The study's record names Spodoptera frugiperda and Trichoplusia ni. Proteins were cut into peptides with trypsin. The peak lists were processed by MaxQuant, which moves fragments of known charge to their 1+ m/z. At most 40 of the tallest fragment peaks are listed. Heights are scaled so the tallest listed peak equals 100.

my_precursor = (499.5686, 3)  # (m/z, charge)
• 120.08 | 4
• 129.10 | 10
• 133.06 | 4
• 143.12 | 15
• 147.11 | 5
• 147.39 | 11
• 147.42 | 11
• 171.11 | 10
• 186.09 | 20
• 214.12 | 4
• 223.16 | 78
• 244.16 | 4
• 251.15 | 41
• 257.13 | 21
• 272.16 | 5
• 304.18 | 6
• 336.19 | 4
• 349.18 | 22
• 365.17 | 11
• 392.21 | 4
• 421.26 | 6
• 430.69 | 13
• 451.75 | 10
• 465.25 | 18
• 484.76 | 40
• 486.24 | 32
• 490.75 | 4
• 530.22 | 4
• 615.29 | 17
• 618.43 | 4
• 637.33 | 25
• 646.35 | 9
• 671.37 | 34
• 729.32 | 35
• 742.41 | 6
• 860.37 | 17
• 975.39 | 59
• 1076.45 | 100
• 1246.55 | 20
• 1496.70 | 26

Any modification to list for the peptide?
Modified: yes (deamidation on N6).

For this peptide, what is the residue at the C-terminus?
Arginine, written R.

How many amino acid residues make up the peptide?
The peptide has 13 residues.

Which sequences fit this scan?
HIAVTN(deam)MNEHSSR
Confidence: 99%

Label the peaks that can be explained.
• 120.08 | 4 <?>
• 129.10 | 10 <?>
• 133.06 | 4 <?>
• 143.12 | 15 <int. AV-CO>
• 147.11 | 5 <?>
• 147.39 | 11 <?>
• 147.42 | 11 <?>
• 171.11 | 10 <int. AV>
• 186.09 | 20 <?>
• 214.12 | 4 <?>
• 223.16 | 78 <a2>
• 244.16 | 4 <?>
• 251.15 | 41 <b2>
• 257.13 | 21 <?>
• 272.16 | 5 <int. AVT>
• 304.18 | 6 <b3-H2O>
• 336.19 | 4 <?>
• 349.18 | 22 <y3>
• 365.17 | 11 <y6++>
• 392.21 | 4 <?>
• 421.26 | 6 <b4>
• 430.69 | 13 <y7++>
• 451.75 | 10 <?>
• 465.25 | 18 <?>
• 484.76 | 40 <?>
• 486.24 | 32 <y4>
• 490.75 | 4 <?>
• 530.22 | 4 <?>
• 615.29 | 17 <y5>
• 618.43 | 4 <?>
• 637.33 | 25 <b6>
• 646.35 | 9 <?>
• 671.37 | 34 <?>
• 729.32 | 35 <y6>
• 742.41 | 6 <?>
• 860.37 | 17 <y7>
• 975.39 | 59 <y8>
• 1076.45 | 100 <y9>
• 1246.55 | 20 <y11>
• 1496.70 | 26 <prec>